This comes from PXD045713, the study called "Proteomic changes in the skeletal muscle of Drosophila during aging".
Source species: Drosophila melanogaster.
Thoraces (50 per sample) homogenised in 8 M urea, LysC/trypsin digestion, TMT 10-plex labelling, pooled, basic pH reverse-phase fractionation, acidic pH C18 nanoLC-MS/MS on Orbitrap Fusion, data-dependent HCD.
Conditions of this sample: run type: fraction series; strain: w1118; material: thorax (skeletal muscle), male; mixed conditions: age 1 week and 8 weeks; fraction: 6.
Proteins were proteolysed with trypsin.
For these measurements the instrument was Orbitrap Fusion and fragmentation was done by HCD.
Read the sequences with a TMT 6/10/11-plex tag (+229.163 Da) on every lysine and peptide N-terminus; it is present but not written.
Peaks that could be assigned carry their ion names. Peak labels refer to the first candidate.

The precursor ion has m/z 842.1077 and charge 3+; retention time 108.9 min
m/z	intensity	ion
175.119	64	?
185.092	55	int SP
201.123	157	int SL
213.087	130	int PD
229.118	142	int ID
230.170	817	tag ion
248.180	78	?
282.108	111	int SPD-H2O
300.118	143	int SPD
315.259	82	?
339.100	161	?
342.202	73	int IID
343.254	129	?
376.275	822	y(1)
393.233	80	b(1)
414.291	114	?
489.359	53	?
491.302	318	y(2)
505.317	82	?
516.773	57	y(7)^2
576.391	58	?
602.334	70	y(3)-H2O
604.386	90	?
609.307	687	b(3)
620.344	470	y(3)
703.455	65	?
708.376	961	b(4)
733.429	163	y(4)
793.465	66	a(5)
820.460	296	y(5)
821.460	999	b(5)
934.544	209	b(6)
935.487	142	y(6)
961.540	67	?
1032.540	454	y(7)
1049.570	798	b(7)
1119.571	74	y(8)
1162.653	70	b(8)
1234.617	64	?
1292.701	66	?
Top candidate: YTDVIIDIENSPDSLEDK
Match probability: 99%
Modifications: only the fixed ones; Chemical formula: C105[13C]8H180N22[15N]2O40; Precursor mass error: +0.6 ppm; Matched intensity: 88%; Bond coverage: 15 of 17; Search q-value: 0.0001; Source protein: Muscle-specific protein 300 kDa (Msp300, M9MRD1); Organism: Drosophila melanogaster; Precursor neutral mass: 2523.301 Da